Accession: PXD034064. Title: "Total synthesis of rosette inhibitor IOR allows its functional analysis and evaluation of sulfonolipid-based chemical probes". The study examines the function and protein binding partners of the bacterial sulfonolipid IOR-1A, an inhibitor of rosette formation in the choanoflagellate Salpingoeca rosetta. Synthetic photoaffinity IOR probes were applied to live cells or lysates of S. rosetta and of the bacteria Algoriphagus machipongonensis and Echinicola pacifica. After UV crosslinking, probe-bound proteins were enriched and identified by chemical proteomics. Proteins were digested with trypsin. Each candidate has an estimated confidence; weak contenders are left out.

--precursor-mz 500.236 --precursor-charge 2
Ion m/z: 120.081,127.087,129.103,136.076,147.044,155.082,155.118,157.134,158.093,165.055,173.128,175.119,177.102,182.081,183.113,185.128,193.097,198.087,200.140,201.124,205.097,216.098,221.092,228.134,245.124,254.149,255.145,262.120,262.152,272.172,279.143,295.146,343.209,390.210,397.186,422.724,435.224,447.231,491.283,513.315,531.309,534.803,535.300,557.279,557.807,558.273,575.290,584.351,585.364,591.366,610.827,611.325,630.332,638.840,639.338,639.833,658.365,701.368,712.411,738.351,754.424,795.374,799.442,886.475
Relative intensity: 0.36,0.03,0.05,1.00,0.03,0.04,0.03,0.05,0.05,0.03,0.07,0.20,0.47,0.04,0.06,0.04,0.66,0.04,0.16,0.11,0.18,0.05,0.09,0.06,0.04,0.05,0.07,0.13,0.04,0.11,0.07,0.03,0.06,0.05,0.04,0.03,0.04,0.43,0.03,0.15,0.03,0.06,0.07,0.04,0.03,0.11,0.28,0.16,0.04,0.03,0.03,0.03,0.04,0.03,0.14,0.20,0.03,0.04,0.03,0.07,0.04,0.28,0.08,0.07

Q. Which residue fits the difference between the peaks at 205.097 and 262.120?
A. The distance between the peaks is 57.023, which fits the residue mass of glycine (G), 57.021.

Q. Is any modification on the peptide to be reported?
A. No, none to report.

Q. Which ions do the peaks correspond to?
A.
175.119: y1+
262.152: y2+
390.210: y4+
447.231: y5+
575.290: y6+
738.351: y7+
795.374: y8+
205.097: b2+
262.120: b3+
158.093: y1-NH3+
245.124: y2-NH3+
557.279: y6-H2O+
279.143: y6-H2O++
177.102: a2+
193.097: GY-CO internal
198.087: GAS-H2O internal
216.098: GAS internal
221.092: GY internal
120.081: Imm-F
136.076: Imm-Y

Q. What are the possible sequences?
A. GFGYQGGASR
Chance of being right: 99%
Another precursor seems to contribute: LSSQAGIAPR (2+), giving b2+ 201.124, y2+ 272.172, y3+ 343.209, y5+ 513.315, y6+ 584.351, y7+ 712.411, y8+ 799.442, y9+ 886.475